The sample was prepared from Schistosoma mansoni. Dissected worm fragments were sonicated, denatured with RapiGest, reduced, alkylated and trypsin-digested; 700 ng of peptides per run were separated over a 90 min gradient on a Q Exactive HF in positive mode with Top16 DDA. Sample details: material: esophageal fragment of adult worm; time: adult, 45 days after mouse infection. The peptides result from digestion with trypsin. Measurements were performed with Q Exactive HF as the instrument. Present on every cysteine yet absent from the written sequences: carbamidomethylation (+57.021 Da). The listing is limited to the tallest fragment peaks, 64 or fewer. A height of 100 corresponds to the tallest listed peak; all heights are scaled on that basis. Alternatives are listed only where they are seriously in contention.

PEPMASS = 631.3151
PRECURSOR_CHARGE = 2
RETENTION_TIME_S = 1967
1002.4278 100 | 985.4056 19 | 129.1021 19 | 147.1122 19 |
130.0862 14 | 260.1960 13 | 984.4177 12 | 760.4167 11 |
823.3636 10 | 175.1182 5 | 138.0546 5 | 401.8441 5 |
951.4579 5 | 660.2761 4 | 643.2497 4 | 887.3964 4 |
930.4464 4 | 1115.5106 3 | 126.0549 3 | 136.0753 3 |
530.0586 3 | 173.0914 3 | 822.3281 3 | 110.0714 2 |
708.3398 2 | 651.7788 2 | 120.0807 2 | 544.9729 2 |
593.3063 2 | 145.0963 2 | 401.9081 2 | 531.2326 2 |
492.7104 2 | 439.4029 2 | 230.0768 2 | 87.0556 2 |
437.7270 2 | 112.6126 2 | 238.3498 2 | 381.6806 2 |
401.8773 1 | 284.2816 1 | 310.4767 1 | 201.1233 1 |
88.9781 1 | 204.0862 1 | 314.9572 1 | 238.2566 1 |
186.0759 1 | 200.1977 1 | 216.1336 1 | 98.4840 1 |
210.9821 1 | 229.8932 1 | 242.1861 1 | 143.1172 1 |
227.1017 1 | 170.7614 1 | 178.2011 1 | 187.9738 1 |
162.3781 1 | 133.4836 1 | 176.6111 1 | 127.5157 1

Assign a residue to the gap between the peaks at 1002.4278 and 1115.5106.
Gap 113.0828: leucine or isoleucine (L/I), residue mass 113.0841.

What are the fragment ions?
147.1122 [y1], 260.1960 [y2], 531.2326 [b4], 660.2761 [b5], 887.3964 [b7], 1002.4278 [b8], 1115.5106 [b9], 129.1021 [y1-H2O], 130.0862 [y1-NH3], 242.1861 [y2-H2O], 643.2497 [b5-NH3], 984.4177 [b8-H2O], 985.4056 [b8-NH3], 492.7104 [b8-H2O²⁺], 230.0768 [internal ND], 87.0556 [immonium N]

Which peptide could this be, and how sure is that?
QMRDELNDIK
Confidence in the match: 0.95
Also possible: -